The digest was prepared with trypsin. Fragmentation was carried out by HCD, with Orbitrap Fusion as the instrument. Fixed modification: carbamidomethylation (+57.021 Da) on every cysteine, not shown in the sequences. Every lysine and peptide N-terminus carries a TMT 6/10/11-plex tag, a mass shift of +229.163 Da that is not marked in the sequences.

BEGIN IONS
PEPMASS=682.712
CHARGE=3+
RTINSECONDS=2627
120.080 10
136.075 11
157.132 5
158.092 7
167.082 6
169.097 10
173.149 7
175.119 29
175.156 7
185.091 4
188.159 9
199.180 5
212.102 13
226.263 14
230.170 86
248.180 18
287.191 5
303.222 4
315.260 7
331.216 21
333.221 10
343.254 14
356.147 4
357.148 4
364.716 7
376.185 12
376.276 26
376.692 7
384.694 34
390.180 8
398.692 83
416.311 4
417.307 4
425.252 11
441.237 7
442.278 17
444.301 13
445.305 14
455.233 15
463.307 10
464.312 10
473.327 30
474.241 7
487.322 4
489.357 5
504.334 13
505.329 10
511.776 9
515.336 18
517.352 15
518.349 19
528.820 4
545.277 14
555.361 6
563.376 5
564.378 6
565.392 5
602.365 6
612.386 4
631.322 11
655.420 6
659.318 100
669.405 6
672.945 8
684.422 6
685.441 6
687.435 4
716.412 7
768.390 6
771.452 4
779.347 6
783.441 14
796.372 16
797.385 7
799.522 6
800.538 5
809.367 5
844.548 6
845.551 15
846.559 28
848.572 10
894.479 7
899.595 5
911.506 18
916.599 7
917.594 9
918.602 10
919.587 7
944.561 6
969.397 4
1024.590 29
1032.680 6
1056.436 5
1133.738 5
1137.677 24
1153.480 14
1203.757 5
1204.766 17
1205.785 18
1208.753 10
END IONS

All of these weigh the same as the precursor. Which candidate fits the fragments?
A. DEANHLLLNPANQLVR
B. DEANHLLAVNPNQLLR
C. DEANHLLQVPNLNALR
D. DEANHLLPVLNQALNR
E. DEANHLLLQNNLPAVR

E

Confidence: 0.99
Explained peaks: 158.092 [y1-NH3] | 175.119 [y1] | 230.170 [cleaved tag] | 390.180 [b5-NH3++] | 398.692 [b5++] | 425.252 [y4-NH3] | 442.278 [y4] | 455.233 [b6++] | 474.241 [b2] | 511.776 [b7++] | 545.277 [b3] | 555.361 [y5] | 631.322 [a4] | 659.318 [b4] | 669.405 [y6] | 779.347 [b5-NH3] | 783.441 [y7] | 796.372 [b5] | 894.479 [y8-NH3] | 911.506 [y8] | 1024.590 [y9] | 1137.677 [y10]